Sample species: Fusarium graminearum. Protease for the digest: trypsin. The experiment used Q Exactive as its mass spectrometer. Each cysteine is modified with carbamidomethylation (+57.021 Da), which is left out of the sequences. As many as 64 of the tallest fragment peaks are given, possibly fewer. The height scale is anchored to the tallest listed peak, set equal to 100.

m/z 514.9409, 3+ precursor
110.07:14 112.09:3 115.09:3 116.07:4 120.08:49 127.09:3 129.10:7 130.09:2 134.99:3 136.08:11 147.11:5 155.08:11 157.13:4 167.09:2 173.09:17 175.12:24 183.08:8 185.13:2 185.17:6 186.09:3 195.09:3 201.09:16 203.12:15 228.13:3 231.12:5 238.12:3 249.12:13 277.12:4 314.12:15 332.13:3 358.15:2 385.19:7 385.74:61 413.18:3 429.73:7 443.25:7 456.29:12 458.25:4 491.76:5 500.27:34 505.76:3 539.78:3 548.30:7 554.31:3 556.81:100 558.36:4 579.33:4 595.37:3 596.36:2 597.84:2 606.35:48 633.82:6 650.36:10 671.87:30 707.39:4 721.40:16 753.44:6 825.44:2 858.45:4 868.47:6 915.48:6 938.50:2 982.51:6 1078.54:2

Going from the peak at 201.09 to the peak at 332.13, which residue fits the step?
The two peaks differ by 131.04; this matches methionine (M), residue mass 131.04.

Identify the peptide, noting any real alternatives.
  EAMVLNDGTRPLAR, probability 0.99

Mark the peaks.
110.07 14 none
112.09 3 Imm-R-NH3
115.09 3 none
116.07 4 none
120.08 49 none
127.09 3 none
129.10 7 none
130.09 2 none
134.99 3 none
136.08 11 none
147.11 5 none
155.08 11 none
157.13 4 int LA-CO
167.09 2 none
173.09 17 a2
175.12 24 y1
183.08 8 b2-H2O
185.13 2 int LA
185.17 6 none
186.09 3 none
195.09 3 none
201.09 16 b2
203.12 15 int MV-CO
228.13 3 int LN
231.12 5 int MV
238.12 3 none
249.12 13 none
277.12 4 none
314.12 15 b3-H2O
332.13 3 b3
358.15 2 none
385.19 7 none
385.74 61 y7 2+
413.18 3 b4-H2O
429.73 7 none
443.25 7 y8 2+
456.29 12 y4
458.25 4 none
491.76 5 y9-NH3 2+
500.27 34 y9 2+
505.76 3 none
539.78 3 none
548.30 7 y10-NH3 2+
554.31 3 none
556.81 100 y10 2+
558.36 4 none
579.33 4 none
595.37 3 y5-NH3
596.36 2 none
597.84 2 y11-NH3 2+
606.35 48 y11 2+
633.82 6 none
650.36 10 none
671.87 30 y12 2+
707.39 4 y13 2+
721.40 16 none
753.44 6 y7-NH3
825.44 2 none
858.45 4 none
868.47 6 y8-NH3
915.48 6 none
938.50 2 none
982.51 6 y9-NH3
1078.54 2 none
Likely also present: FESTYGHAASFVAR, 3+, precursor 514.92. Ions: b2 277.12, y5 579.33, y6 650.36, y7 721.40, y9 915.48, y10 1078.54